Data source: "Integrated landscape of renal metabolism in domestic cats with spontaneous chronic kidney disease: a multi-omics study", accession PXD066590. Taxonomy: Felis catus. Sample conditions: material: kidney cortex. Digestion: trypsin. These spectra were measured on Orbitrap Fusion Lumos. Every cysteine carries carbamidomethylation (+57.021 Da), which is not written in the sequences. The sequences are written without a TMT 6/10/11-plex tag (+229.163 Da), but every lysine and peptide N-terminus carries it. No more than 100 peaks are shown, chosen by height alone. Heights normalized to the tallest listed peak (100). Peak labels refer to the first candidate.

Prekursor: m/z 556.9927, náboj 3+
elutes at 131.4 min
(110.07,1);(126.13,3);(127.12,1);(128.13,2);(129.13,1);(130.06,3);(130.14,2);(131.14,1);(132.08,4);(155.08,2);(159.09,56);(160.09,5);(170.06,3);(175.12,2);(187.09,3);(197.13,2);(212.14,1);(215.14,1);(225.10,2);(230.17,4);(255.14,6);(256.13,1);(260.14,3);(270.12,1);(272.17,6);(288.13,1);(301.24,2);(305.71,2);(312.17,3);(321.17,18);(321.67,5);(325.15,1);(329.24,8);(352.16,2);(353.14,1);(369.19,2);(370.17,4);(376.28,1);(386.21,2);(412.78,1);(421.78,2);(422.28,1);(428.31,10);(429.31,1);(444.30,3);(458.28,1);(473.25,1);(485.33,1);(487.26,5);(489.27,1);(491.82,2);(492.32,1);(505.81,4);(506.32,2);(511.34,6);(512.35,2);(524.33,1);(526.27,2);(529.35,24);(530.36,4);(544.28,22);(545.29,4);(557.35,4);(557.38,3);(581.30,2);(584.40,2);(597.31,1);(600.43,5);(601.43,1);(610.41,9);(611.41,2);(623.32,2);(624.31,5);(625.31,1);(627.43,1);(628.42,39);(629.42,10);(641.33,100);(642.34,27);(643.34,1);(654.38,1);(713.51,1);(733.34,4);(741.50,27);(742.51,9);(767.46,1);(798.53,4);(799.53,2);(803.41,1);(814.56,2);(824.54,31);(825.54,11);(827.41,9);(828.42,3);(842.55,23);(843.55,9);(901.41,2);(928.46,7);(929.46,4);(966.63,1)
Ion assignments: 175.12 y1 +R | 272.17 y2 +P | 386.21 y3 +N | 487.26 y4 +T | 544.28 y5 +G | 641.33 y6 +P | 321.17 y6++ | 827.41 y7 +W | 928.46 y8 +T | 329.24 b1 +V | 428.31 b2 +V | 529.35 b3 +T | 628.42 b4 +V | 741.50 b5 +L | 842.55 b6 +T | 255.14 y2-NH3 | 369.19 y3-NH3 | 526.27 y5-H2O | 623.32 y6-H2O | 624.31 y6-NH3 | 312.17 y6-H2O++ | 511.34 b3-H2O | 610.41 b4-H2O | 824.54 b6-H2O | 301.24 a1 | 600.43 a4 | 713.51 a5 | 814.56 a6 | 155.08 int. PG | 197.13 int. LT-H2O | 215.14 int. LT | 256.13 int. PGT | 260.14 int. TW-CO | 270.12 int. TW-H2O | 288.13 int. TW | 370.17 int. PGTN | 159.09 immonium W | 230.17 cleaved tag | 126.13 reporter | 127.12 reporter | 128.13 reporter | 129.13 reporter | 130.14 reporter | 131.14 reporter | 160.09 immonium W isotope | 321.67 y6++ isotope | 429.31 b2 isotope | 512.35 b3-H2O isotope | 530.36 b3 isotope | 545.29 y5 isotope | 601.43 a4 isotope | 611.41 b4-H2O isotope | 625.31 y6-NH3 isotope | 629.42 b4 isotope | 642.34 y6 isotope | 643.34 y6 2nd isotope | 742.51 b5 isotope | 825.54 b6-H2O isotope | 828.42 y7 isotope | 843.55 b6 isotope | 929.46 y8 isotope
Best hit: VVTVLTWPGTNPR (near certain)
Chemical formula: C74[13C]4H126N19[15N]O20 | Bond coverage: 12 of 12 | Protein: N-acyl-aliphatic-L-amino acid amidohydrolase (GFUS, A0ABI8A0W7) | Species: Felis catus | Precursor neutral mass: 1667.956 Da